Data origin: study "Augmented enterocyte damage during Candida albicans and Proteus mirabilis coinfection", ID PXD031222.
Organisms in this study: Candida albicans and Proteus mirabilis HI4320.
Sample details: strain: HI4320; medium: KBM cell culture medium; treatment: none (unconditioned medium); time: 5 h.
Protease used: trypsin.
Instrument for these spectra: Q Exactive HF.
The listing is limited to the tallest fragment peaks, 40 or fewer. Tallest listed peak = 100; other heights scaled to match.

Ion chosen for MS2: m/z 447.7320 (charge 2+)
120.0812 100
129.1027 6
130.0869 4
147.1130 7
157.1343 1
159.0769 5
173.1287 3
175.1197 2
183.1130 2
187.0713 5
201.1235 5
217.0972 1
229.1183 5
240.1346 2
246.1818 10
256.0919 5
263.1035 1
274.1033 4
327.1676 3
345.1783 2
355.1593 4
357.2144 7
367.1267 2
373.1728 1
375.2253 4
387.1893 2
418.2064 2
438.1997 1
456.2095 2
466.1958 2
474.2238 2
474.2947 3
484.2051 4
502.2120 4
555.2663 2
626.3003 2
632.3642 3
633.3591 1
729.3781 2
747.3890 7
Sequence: DFGTVEVK
Assignment confidence: 95%
Share of listed intensity explained: 72%
Backbone bonds with an ion: 5 of 7
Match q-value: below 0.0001
Organism: Proteus mirabilis
Neutral mass: 893.449 Da
Order taken from the database: D1-F2, G3-T4
Interpreted peaks: 147.11 = y1 +K, 246.18 = y2 +V, 375.23 = y3 +E, 474.29 = y4 +V, 632.36 = y6 +GT, 263.10 = b2 +DF, 129.10 = y1-H2O, 130.09 = y1-NH3, 357.21 = y3-H2O, 159.08 = int GT, 173.13 = int TV-CO, 183.11 = int TV-H2O, 201.12 = int TV, 229.12 = int VE, 387.19 = int GTVE, 120.08 = immonium F